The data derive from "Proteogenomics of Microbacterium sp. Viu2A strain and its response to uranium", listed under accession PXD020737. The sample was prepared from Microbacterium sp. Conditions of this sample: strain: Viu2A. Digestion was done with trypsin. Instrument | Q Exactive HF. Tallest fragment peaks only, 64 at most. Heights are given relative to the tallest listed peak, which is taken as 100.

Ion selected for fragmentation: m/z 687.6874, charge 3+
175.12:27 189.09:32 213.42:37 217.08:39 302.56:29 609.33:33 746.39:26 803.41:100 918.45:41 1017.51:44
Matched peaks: y1 +R at 175.12 | y5 at 609.33 | y6 +H at 746.39 | y7 +G at 803.41 | y8 +D at 918.45 | y9 +V at 1017.51 | b2 +TD at 217.08 | a2 at 189.09
Best match: TDSAKPTLMVVDGHSLAYR
Certainty: high, 90%
Calculated mass: 2060.0361 Da | Error: +2.1 ppm | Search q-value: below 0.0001 | Neutral mass: 2060.040 Da